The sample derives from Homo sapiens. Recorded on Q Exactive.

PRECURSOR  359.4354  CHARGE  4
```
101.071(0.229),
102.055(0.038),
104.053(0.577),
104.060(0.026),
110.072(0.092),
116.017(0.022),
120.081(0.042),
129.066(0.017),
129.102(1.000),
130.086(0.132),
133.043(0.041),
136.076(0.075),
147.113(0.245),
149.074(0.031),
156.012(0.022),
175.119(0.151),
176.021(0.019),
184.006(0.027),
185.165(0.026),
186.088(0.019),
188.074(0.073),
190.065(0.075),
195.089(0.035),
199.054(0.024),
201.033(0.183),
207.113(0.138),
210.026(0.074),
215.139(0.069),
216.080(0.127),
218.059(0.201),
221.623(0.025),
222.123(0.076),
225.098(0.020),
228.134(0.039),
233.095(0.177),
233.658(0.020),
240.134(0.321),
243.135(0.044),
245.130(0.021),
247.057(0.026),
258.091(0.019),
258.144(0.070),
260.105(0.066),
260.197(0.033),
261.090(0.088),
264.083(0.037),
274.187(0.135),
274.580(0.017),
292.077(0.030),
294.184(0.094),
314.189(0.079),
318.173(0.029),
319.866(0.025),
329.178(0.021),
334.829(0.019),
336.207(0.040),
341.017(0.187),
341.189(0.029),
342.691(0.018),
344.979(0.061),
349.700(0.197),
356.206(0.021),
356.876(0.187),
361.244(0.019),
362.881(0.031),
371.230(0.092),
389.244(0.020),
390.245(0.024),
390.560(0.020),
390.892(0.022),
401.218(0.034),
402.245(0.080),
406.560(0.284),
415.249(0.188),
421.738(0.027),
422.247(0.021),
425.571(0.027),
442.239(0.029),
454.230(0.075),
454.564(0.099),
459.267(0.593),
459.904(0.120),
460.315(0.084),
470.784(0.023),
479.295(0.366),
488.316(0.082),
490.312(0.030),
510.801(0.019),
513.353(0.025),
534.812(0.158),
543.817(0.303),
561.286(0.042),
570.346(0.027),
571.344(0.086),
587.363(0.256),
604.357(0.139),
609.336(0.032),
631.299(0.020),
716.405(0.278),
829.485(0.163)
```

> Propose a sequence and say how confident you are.
GC[Carbamidomethyl]MEKIEKGQVR
Chance of being right: 99%
Alternatives: n/a

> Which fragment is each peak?
101.071	immonium Q
102.055	immonium E
104.053	immonium M
133.043	immonium C(cam)
175.119	y(1)
186.088	internal GQ
190.065	a(2)
215.139	internal IE-CO
218.059	b(2)
221.623	y(4)-NH3 2+
228.134	internal QV
233.095	internal ME-CO
240.134	internal EK-H2O
243.135	internal IE
258.144	internal EK
261.090	internal ME
264.083	internal C[Carbamidomethyl]M-CO
274.187	y(2)
292.077	internal C[Carbamidomethyl]M
294.184	y(5) 2+
319.866	y(8) 3+
349.700	y(6)-H2O 2+
362.881	y(9) 3+
371.230	internal EKI
402.245	y(3)
406.560	y(10) 3+
415.249	y(7) 2+
442.239	y(4)-NH3
459.267	y(4)
459.904	y(11) 3+
470.784	y(8)-NH3 2+
479.295	y(8) 2+
534.812	y(9)-H2O 2+
543.817	y(9) 2+
587.363	y(5)
609.336	y(10) 2+
716.405	y(6)
829.485	y(7)

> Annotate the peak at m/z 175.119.
The m/z 175.119 peak is y(1), meaning the last residue (R), charge 1+.

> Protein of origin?
Poly [ADP-ribose] polymerase 1 (PARP1, P09874), residues 127 to 138.

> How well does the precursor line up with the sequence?
The expected m/z is 359.4353, making the error +0.4 ppm.

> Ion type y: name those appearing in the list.
y1, y2, y3, y4, y5, y6, y7, y8, y9, y10 and y11.